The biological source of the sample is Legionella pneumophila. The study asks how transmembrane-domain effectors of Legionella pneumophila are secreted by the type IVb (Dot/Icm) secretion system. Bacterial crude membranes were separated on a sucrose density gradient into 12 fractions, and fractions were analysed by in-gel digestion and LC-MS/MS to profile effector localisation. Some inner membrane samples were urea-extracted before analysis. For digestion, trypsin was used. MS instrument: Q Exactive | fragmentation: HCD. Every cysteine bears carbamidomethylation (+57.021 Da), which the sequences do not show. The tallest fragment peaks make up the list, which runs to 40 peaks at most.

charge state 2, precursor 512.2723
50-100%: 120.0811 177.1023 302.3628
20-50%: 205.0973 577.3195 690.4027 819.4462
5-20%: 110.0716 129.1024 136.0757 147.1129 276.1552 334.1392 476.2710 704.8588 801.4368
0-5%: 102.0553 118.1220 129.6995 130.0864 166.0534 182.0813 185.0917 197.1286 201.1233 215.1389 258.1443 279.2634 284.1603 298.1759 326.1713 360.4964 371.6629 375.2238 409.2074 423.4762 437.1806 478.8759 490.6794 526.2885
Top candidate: GFELTTVEK
ID confidence: 99%
Mods: none; Formula: C46H74N10O16; Intensity explained: 70%; Bond coverage: 7 of 8; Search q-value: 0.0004; From protein: NADH-quinone oxidoreductase subunit B (nuoB, Q5ZRT9); Protein's organism: Legionella pneumophila; Precursor neutral mass: 1022.530 Da; Order not fixed by the main ion series: G1-F2
Labelled peaks: y1 (147.1129); y2 (276.1552); y3 (375.2238); y4 (476.2710); y5 (577.3195); y6 (690.4027); y7 (819.4462); b2 (205.0973); b3 (334.1392); y1-H2O (129.1024); y1-NH3 (130.0864); y2-H2O (258.1443); y7-H2O (801.4368); a2 (177.1023); LT-H2O internal (197.1286); TV internal (201.1233); LT internal (215.1389); imm(E) (102.0553); imm(F) (120.0811)